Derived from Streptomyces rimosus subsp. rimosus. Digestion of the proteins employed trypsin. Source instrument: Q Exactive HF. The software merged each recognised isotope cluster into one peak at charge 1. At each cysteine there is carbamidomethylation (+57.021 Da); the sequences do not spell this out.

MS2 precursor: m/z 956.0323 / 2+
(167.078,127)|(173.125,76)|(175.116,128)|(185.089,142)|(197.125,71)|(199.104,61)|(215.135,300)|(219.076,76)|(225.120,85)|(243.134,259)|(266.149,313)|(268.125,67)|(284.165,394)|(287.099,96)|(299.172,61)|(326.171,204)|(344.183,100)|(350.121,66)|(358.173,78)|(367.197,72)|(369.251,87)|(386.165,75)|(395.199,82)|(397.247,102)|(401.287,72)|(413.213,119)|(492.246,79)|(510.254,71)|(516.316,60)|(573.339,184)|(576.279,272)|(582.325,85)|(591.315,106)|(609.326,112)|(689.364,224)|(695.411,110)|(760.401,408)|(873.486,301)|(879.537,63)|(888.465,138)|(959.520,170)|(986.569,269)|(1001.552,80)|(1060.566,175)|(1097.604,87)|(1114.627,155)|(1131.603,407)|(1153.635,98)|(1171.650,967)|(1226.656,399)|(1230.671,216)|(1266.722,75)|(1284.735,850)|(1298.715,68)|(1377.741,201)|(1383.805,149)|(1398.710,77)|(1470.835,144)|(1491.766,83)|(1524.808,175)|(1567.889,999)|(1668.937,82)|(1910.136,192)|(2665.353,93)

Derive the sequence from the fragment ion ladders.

The uncharged mass of the precursor at m/z 956.0323 (2+) is 1910.050 Da.

Take water plus a proton (19.018) as the start and read the y series from the C-terminus:
y 413.213: +394.195 = a gap, not read here
y 576.279: +163.066 = Y
y 689.364: +113.085 = L/I
y 760.401: +71.037 = A
y 873.486: +113.085 = L/I
y 986.569: +113.083 = L/I
y 1114.627: +128.058 = Q
y 1171.650: +57.023 = G
y 1284.735: +113.085 = L/I
y 1383.805: +99.070 = V
y 1470.835: +87.030 = S
y 1567.889: +97.054 = P
y 1668.937: +101.048 = T
From the last y ion to the intact peptide (MH+): 242.12 = a gap (could be E + L/I, or K + N, or N + Q, in either order)

b series from the N-terminal end, starting value H+ (1.007):
b2 243.134: +242.127 = a gap (could be E + L/I, or K + N, in either order)
b3 344.183: +101.049 = T

Result: {242.127}TPSVLGQLLALY{394.195}, incomplete where a mass is shown. Leu and Ile weigh the same, so both are written L.

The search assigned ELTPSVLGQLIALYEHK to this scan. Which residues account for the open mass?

242.127: EL, 242.127 by calculation
394.195: EHK, 394.196 by calculation
The peptide's calculated mass is 1910.051 Da.

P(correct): 0.99
Labelled peaks: 243.134 b2 | 299.172 internal LGQ | 326.171 b3-H2O | 344.183 b3 | 397.247 internal PSVL | 413.213 y3 | 510.254 b5-H2O | 576.279 y4 | 582.325 internal PSVLGQ | 609.326 b6-H2O | 689.364 y5 | 760.401 y6 | 873.486 y7 | 986.569 y8 | 1097.604 y9-NH3 | 1114.627 y9 | 1153.635 y10-H2O | 1171.650 y10 | 1266.722 y11-H2O | 1284.735 y11 | 1383.805 y12 | 1470.835 y13 | 1567.889 y14 | 1668.937 y15